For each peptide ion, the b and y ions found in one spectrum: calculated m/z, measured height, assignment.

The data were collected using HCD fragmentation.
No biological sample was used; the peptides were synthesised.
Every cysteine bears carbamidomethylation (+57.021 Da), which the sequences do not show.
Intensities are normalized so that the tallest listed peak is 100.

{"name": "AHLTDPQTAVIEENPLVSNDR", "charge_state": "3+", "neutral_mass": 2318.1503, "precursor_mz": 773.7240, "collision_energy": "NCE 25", "MZ": [175.119,290.146,322.187,382.190,400.717,404.189,432.714,457.738,468.233,491.221,517.767,538.262,574.309,590.289,638.830,643.323,703.352,760.373,763.373,800.426,808.899,864.421,865.441,914.469,914.976,935.458,1034.526,1043.512,1147.611,1172.554,1276.653,1285.638,1384.707,1405.696,1519.739], "RelativeIntensity": [3,3,8,3,32,3,21,11,38,71,56,15,20,22,19,11,23,14,9,100,12,8,12,46,10,48,66,37,24,45,13,44,10,9,12], "ann": ["y1+","y2+","b3+","b7++","y7++","y3+","b8++","y8++","b9++","y4+","b10++","b5+","b11++","y5+","b12++","y11++","b13++","b14++","b7+","y7+","b15++","b8+","b16++","y8+","b17++","b9+","b10+","y9+","b11+","y10+","b12+","y11+","y12+","b13+","b14+"]}

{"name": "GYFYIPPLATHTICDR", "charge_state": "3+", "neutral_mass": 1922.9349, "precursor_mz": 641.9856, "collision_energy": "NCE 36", "MZ": [175.119,221.092,290.146,368.160,401.187,450.177,451.711,487.230,531.224,543.772,563.261,592.298,640.824,664.308,697.366,741.361,801.367,902.415,973.452,1086.536,1183.589,1280.642], "RelativeIntensity": [17,24,1,30,7,5,3,7,3,8,7,45,100,16,1,1,18,17,18,11,23,8], "ann": ["y1+","b2+","y2+","b3+","y6++","y3+","y7++","y8++","b4+","y9++","y4+","y10++","y11++","y5+","y12++","b6+","y6+","y7+","y8+","y9+","y10+","y11+"]}

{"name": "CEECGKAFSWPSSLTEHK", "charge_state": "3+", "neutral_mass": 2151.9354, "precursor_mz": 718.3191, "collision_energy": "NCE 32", "MZ": [147.113,284.172,290.081,401.209,419.123,449.735,514.262,627.346,714.378,801.410,835.307,898.463,982.376,1069.408,1171.574], "RelativeIntensity": [18,19,25,9,11,31,12,7,15,24,7,100,9,11,7], "ann": ["y1+","y2+","b2+","y7++","b3+","y8++","y4+","y5+","y6+","y7+","b7+","y8+","b8+","b9+","y10+"]}

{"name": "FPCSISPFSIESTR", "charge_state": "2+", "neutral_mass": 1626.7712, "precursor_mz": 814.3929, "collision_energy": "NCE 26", "MZ": [175.119,245.128,276.167,363.199,405.159,468.743,512.259,605.275,692.307,692.332,740.859,789.360,839.426,936.479,1023.511,1136.595,1223.627,1265.587,1383.657], "RelativeIntensity": [4,15,2,9,23,2,1,22,30,30,97,1,5,86,100,22,29,3,26], "ann": ["y1+","b2+","y2+","y3+","b3+","y8++","y9++","b5+","b6+","y12++","y13++","b7+","y7+","y8+","y9+","y10+","y11+","b11+","y12+"]}

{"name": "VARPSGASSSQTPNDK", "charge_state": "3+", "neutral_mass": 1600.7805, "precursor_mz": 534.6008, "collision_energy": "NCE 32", "MZ": [147.113,262.140,363.698,407.214,473.235,574.283,639.357,702.342,726.389,789.374,813.421,876.406,900.453,963.438], "RelativeIntensity": [14,9,24,22,100,56,22,21,27,30,33,15,21,13], "ann": ["y1+","y2+","b8++","b9++","y4+","y5+","b7+","y6+","b8+","y7+","b9+","y8+","b10+","y9+"]}

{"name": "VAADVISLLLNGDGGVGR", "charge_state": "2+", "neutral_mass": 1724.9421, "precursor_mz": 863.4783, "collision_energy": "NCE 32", "MZ": [171.113,175.119,232.140,242.150,357.177,445.252,456.245,560.279,569.329,617.300,656.361,731.343,769.445,844.427,957.511,1070.595,1157.627,1270.711,1369.780,1484.807,1555.844], "RelativeIntensity": [17,10,12,7,67,38,27,9,7,24,5,58,9,73,67,30,100,54,8,4,5], "ann": ["b2+","y1+","y2+","b3+","b4+","y5+","b5+","y6+","b6+","y7+","b7+","y8+","b8+","y9+","y10+","y11+","y12+","y13+","y14+","y15+","y16+"]}

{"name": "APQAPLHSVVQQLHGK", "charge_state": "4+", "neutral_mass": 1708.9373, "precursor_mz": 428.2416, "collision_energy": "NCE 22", "MZ": [147.113,169.097,204.134,297.156,341.193,358.198,378.212,405.235,448.258,451.248,454.277,454.769,471.937,498.285,500.782,502.944,514.623,546.974,564.812,566.815,578.330,582.336,671.883,710.394,809.463], "RelativeIntensity": [15,39,15,15,27,20,12,14,37,7,22,5,58,40,9,17,33,100,11,17,6,16,34,12,7], "ann": ["y1+","b2+","y2+","b3+","y3+","b7++","y10+++","y7++","y12+++","b9++","y4+","y8++","y13+++","y9++","b10++","b14+++","y14+++","y15+++","b11++","y10++","b6+","y5+","y12++","y6+","y7+"]}

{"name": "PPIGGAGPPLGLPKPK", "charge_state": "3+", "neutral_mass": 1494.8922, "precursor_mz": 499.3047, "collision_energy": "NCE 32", "MZ": [147.113,195.113,235.160,244.166,308.197,365.218,372.261,422.240,425.281,469.313,473.808,493.277,550.298,582.397,639.419,647.351,752.503,849.556,914.509,1027.594], "RelativeIntensity": [7,1,3,26,2,2,1,1,1,31,5,5,100,3,36,4,13,30,11,1], "ann": ["y1+","b2+","y4++","y2+","b3+","b4+","y3+","b5+","y8++","y4+","y9++","b6+","b7+","y5+","y6+","b8+","y7+","y8+","b11+","b12+"]}

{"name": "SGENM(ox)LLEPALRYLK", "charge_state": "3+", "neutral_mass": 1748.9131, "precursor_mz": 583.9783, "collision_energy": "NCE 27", "MZ": [145.061,147.113,260.197,274.103,346.726,382.245,388.146,423.260,430.771,495.293,535.182,551.835,579.361,608.377,648.266,664.337,681.894,692.445,738.916,745.869,761.350,763.482,802.411,803.437,831.948,860.535,890.392,989.578,1102.662,1215.746], "RelativeIntensity": [26,11,2,20,1,1,7,2,100,37,13,67,3,68,14,1,39,5,86,3,7,4,1,26,16,50,5,11,5,2], "ann": ["b2+","y1+","y2+","b3+","y5++","y6++","b4+","y3+","y7++","y8++","b5+","y9++","y4+","y10++","b6+","b12++","y11++","y5+","y12++","b13++","b7+","y6+","b14++","y13++","y14++","y7+","b8+","y8+","y9+","y10+"]}